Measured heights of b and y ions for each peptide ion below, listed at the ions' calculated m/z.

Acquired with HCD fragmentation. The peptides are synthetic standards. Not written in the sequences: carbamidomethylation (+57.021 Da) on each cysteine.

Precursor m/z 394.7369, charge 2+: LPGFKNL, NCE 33
mz: 132.102; rel: 120; ion: y1
mz: 211.144; rel: 60; ion: b2
mz: 246.145; rel: 60; ion: y2
mz: 261.158; rel: 20; ion: y4^2
mz: 268.166; rel: 10; ion: b3
mz: 329.190; rel: 40; ion: b6^2
mz: 338.195; rel: 1000; ion: y6^2
mz: 374.240; rel: 180; ion: y3
mz: 521.308; rel: 80; ion: y4
mz: 578.330; rel: 340; ion: y5
mz: 657.372; rel: 40; ion: b6
mz: 675.382; rel: 340; ion: y6

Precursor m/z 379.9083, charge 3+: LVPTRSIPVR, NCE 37
mz: 175.119; rel: 900; ion: y1
mz: 186.124; rel: 50; ion: y3^2
mz: 213.160; rel: 130; ion: b2
mz: 274.187; rel: 80; ion: y2
mz: 364.232; rel: 70; ion: y6^2
mz: 371.240; rel: 460; ion: y3
mz: 414.756; rel: 270; ion: y7^2
mz: 432.769; rel: 30; ion: b8^2
mz: 463.283; rel: 1000; ion: y8^2
mz: 484.324; rel: 100; ion: y4
mz: 512.817; rel: 30; ion: y9^2
mz: 571.356; rel: 320; ion: y5
mz: 654.393; rel: 30; ion: b6

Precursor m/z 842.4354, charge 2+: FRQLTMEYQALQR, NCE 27
mz: 175.119; rel: 560; ion: y1
mz: 303.178; rel: 90; ion: y2
mz: 304.177; rel: 470; ion: b2
mz: 416.262; rel: 70; ion: y3
mz: 487.299; rel: 120; ion: y4
mz: 545.319; rel: 60; ion: b4
mz: 599.290; rel: 60; ion: b9^2
mz: 615.357; rel: 80; ion: y5
mz: 634.808; rel: 270; ion: b10^2
mz: 755.380; rel: 80; ion: b12^2
mz: 777.408; rel: 80; ion: b6
mz: 778.421; rel: 1000; ion: y6
mz: 906.450; rel: 810; ion: b7
mz: 907.463; rel: 510; ion: y7
mz: 1038.504; rel: 330; ion: y8
mz: 1139.551; rel: 540; ion: y9
mz: 1197.572; rel: 280; ion: b9
mz: 1252.635; rel: 290; ion: y10
mz: 1268.609; rel: 110; ion: b10
mz: 1380.694; rel: 620; ion: y11
mz: 1381.693; rel: 540; ion: b11
mz: 1509.752; rel: 320; ion: b12